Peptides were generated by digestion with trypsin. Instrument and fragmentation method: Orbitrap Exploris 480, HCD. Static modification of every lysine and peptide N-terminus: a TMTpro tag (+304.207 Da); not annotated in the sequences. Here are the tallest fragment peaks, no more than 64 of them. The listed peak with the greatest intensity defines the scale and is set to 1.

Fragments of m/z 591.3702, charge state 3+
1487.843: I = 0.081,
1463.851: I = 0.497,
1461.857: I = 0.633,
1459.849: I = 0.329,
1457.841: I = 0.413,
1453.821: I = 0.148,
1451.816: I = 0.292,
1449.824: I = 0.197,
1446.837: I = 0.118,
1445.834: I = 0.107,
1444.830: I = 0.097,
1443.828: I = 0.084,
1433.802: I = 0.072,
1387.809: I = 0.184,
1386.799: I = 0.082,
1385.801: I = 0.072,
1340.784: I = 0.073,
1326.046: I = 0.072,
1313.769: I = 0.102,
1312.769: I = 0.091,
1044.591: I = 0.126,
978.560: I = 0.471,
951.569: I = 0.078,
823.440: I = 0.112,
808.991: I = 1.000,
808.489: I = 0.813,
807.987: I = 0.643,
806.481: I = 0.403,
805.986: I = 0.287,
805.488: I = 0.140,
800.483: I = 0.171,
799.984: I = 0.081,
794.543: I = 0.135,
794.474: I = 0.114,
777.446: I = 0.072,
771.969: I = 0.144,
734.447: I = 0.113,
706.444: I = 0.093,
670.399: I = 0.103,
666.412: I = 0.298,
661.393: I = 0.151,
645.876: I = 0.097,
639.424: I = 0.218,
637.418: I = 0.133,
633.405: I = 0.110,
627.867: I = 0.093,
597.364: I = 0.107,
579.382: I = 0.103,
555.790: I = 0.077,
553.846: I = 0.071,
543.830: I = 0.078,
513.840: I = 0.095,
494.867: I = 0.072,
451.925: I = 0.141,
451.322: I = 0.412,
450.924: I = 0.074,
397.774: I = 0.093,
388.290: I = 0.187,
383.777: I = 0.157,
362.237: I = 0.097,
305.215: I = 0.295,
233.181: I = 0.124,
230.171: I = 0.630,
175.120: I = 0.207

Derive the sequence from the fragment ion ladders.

The precursor m/z of 591.3702 at charge 3+ translates to a neutral mass of 1771.089 Da.

y ladder as read from the C-terminus, with water plus a proton (19.018) as the base:
y1 451.322: +432.304 = K(+304.21)
y2 579.382: +128.060 = Q
y3 666.412: +87.030 = S
y4 794.474: +128.062 = Q
y6 978.560: +184.086 = a gap that may be P + S (this step gives no order)
From the final y ion to the full peptide (MH+): 793.54 = a gap that may be G + K(+304.21), after taking off the terminal +304.21 (this step gives no order)

b ions, from the N-terminus, starting at a proton (1.007):
b1 362.237: +361.230 = G with the terminal +304.21
b2 794.543: +432.306 = K(+304.21)

So far the sequence reads GK{184.086}QSQK, with masses in place of the unread parts.

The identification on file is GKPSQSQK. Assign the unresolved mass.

PS accounts for the 184.086 gap (calc. 184.085).
The peptide's calculated mass is 1771.077 Da.

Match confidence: 99%
Peak identities: 305.215 -> cleaved tag; 362.237 -> b_1; 397.774 -> b_2++; 451.322 -> y_1; 553.846 -> b_5++; 579.382 -> y_2; 597.364 -> b_6++; 661.393 -> b_7++; 666.412 -> y_3; 777.446 -> y_4-NH3; 794.474 -> y_4; 794.543 -> b_2; 978.560 -> y_6